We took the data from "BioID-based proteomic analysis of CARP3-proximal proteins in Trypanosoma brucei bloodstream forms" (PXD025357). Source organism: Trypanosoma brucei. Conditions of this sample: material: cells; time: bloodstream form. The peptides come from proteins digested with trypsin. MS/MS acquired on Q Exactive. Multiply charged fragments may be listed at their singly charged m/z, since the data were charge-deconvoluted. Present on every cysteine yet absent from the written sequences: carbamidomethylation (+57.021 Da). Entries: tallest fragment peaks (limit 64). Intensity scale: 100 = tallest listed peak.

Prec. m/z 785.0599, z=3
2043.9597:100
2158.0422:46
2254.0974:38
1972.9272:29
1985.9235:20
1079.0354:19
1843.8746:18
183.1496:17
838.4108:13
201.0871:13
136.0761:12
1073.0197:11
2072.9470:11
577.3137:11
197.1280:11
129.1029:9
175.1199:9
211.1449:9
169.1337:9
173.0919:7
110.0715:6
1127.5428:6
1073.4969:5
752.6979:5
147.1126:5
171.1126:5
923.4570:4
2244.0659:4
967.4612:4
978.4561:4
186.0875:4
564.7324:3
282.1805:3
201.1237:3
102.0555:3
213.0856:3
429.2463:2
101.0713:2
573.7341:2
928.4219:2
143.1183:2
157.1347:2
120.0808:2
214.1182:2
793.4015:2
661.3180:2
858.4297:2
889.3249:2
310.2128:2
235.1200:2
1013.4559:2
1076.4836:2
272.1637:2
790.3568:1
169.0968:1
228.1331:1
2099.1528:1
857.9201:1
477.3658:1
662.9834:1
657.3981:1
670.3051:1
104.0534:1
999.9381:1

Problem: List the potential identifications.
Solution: VPLAEEEEREEQQEQQLIR, confident

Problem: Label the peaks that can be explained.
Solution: 101.0713 immonium Q, 102.0555 immonium E, 169.1337 a2, 173.0919 int AE-CO, 175.1199 y1, 183.1496 int PL-CO, 197.1280 b2, 201.0871 int AE, 211.1449 int PL, 282.1805 int PLA, 310.2128 b3, 657.3981 y5, 793.4015 y12^2, 857.9201 y13^2, 978.4561 y15-NH3^2, 1079.0354 y17^2, 1127.5428 y18^2, 1843.8746 y14, 1972.9272 y15, 2043.9597 y16, 2254.0974 y18

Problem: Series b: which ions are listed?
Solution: b2 and b3.